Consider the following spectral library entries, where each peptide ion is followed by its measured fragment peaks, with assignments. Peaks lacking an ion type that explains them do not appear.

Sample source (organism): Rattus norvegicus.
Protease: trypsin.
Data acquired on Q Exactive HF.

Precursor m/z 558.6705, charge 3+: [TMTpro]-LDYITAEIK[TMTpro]
136.076 | 17 [Y immonium];
145.097 | 8 [int TA-CO];
155.081 | 3 [int TA-H2O];
173.092 | 11 [int TA];
197.128 | 9 [int IT-H2O];
201.087 | 5 [int AE];
215.139 | 4 [int IT];
302.135 | 4 [int TAE];
305.214 | 5 [whole tag];
390.304 | 2 [a_1];
418.298 | 6 [b_1];
451.320 | 68 [y_1];
505.330 | 1 [a_2];
533.325 | 53 [b_2];
564.404 | 37 [y_2];
668.394 | 11 [a_3];
675.436 | 6 [y_3-H2O];
693.447 | 17 [y_3];
696.389 | 100 [b_3];
764.483 | 11 [y_4];
781.478 | 6 [a_4];
809.472 | 29 [b_4];
865.530 | 7 [y_5];
892.509 | 33 [b_5-H2O];
910.520 | 15 [b_5];
963.546 | 4 [b_6-H2O];
981.557 | 4 [b_6];
1110.600 | 6 [b_7]
Reliability: confident, 99%

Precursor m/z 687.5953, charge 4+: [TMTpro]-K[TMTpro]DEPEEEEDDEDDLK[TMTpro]
227.066 | 4 [int DE-H2O];
231.061 | 6 [int DD];
245.077 | 9 [int DE];
305.214 | 7 [whole tag];
342.093 | 8 [int EDD-H2O];
360.104 | 8 [int EDD];
451.320 | 100 [y_1];
564.404 | 30 [y_2];
794.458 | 18 [y_4];
852.543 | 19 [b_2];
953.591 | 5 [a_3];
981.586 | 44 [b_3];
1078.640 | 4 [b_4];
1179.687 | 7 [a_5];
1207.682 | 48 [b_5];
1308.729 | 8 [a_6];
1318.714 | 4 [b_6-H2O];
1336.725 | 59 [b_6];
1437.775 | 9 [a_7];
1447.755 | 6 [b_7-H2O];
1465.767 | 57 [b_7];
1566.815 | 7 [a_8];
1594.810 | 31 [b_8];
1691.820 | 4 [b_9-H2O];
1709.836 | 29 [b_9];
1806.852 | 9 [b_10-H2O];
1824.862 | 40 [b_10];
2165.949 | 7 [b_13-H2O]
Reliability: confident, 99%

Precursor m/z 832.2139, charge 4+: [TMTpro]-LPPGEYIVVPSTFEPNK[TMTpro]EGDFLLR
120.081 | 7 [F immonium];
136.076 | 45 [Y immonium];
175.119 | 5 [y_1];
185.092 | 4 [int PS];
305.215 | 5 [whole tag];
381.177 | 7 [int PPGE];
418.299 | 27 [b_1];
544.241 | 8 [int PPGEY];
548.357 | 4 [y_4];
669.426 | 5 [b_4];
720.405 | 5 [y_6];
798.469 | 63 [b_5];
961.532 | 58 [b_6];
1074.617 | 15 [b_7];
1173.686 | 4 [b_8];
1492.846 | 41 [y_10];
1621.890 | 8 [y_11];
1768.958 | 8 [y_12];
1870.002 | 7 [y_13];
1957.036 | 11 [y_14];
2036.074 | 9 [y_15-H2O];
2054.089 | 100 [y_15];
2153.159 | 12 [y_16];
2252.230 | 5 [y_17]
Reliability: confident, 99%